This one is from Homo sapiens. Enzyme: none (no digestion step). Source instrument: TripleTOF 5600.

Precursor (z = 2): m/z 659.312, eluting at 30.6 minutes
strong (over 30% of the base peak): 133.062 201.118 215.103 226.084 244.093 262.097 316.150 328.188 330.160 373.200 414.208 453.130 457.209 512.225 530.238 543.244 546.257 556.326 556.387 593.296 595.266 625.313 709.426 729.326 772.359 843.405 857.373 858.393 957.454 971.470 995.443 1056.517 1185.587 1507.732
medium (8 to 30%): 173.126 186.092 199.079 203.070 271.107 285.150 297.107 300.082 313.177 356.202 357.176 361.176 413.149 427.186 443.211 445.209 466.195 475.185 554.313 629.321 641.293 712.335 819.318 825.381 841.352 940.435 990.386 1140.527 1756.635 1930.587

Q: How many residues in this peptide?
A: 12 residues long.

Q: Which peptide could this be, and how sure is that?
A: DVIDSIEANVEN
Estimated confidence: almost certain

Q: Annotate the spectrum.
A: {"b2+": 215.103, "y2-H2O+": 244.093, "b10+": 1056.517, "b9+": 957.454, "b8+": 843.405, "b5-H2O+": 512.225, "b7+": 772.359, "b6-H2O+": 625.313, "y5+": 546.257, "b5+": 530.238, "b11+": 1185.587, "int IDS": 316.150, "y1+": 133.062, "y4-H2O+": 457.209, "y8-NH3+": 858.393, "b3+": 328.188, "b4+": 443.211, "y3+": 361.176, "b9-NH3+": 940.435}

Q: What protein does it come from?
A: Syntaxin-7 (STX7, O15400), residues 201 to 212.

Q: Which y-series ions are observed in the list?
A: y1, y3 and y5.

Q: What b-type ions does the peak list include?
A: b2, b3, b4, b5, b7, b8, b9, b10 and b11.

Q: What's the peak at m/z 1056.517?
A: m/z 1056.517 = b10+; the first 10 residues (DVIDSIEANV), charge 1+.